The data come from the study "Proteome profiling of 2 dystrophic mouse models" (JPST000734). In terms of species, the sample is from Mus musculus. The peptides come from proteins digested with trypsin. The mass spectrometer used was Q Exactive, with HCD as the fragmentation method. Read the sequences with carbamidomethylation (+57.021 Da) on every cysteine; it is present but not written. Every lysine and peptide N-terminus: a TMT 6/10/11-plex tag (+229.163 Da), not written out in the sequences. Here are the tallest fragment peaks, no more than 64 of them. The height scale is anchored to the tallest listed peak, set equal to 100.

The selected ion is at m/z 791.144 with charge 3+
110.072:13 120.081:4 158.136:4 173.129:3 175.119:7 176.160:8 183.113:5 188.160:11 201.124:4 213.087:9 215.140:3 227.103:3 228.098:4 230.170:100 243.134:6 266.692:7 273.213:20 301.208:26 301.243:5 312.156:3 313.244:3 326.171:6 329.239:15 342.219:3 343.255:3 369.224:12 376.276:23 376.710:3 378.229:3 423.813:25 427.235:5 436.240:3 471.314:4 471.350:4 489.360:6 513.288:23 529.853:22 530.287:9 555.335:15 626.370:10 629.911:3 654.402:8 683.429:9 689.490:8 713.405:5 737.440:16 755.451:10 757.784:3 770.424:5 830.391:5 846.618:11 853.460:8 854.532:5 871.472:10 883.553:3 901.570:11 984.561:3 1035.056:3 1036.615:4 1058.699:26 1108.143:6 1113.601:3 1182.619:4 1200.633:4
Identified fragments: cleaved tag at 230.170, a1 at 273.213, b1 at 301.208, int(PDL) at 326.171, y1 at 376.276, y3 2+ at 423.813, y2-H2O at 471.350, y2 at 489.360, b3 at 513.288, y5 2+ at 529.853, b4 at 626.370, y7 2+ at 629.911, int(IPDK) at 683.429, b5 at 713.405, b6 at 770.424, y3 at 846.618, b7-H2O at 853.460, b7 at 871.472, b8 at 984.561, y5 at 1058.699, b9 at 1113.601, b10-H2O at 1182.619, b10 at 1200.633
Putative peptide: APDLSGTLESIPDKLK, 0.99
Modifications: only the fixed ones
Monoisotopic mass: 2370.3979 Da
Protein's organism: Mus musculus
Order not fixed by the main ion series: P2-D3, P12-D13